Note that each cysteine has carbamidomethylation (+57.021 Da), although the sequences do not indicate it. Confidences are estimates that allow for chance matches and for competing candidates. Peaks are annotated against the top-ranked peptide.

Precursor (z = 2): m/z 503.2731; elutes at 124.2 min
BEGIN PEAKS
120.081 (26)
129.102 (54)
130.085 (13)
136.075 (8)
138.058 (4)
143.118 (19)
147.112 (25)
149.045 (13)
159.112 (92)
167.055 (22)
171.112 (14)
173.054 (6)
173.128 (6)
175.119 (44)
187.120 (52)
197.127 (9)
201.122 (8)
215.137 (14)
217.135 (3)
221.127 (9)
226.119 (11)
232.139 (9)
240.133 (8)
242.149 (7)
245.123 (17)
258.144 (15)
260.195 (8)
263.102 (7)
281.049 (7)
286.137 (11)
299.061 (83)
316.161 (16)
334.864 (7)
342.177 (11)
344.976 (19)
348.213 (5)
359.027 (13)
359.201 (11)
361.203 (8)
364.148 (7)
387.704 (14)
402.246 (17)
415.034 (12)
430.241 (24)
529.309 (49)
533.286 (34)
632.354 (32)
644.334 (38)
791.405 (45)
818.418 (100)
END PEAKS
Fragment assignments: y_1 +R at 175.119 | y_3 +PS at 359.201 | y_4 +A at 430.241 | y_5 +V at 529.309 | y_6 +D at 644.334 | y_7 +F at 791.405 | b_2 +IT at 215.137 | y_2-NH3 at 245.123 | y_3-NH3 at 342.177 | b_2-H2O at 197.127 | int DVA at 286.137 | int TFD at 364.148 | F immonium at 120.081
Suggested sequence: ITFDVAPSR (confident)
Formula: C45H72N12O14 | Calculated mass: 1004.5291 Da | Precursor mass error: +2.5 ppm | Residues the ladder does not order: I1-T2, P7-S8

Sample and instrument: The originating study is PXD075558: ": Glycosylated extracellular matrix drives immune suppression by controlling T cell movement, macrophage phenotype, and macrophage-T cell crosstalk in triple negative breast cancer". Material from Homo sapiens was analysed. ECM-focused proteomics of decellularized human triple-negative breast cancer tissue, including matched adjacent tissue. The peptides come from proteins digested with trypsin. The instrument in this experiment was Q Exactive.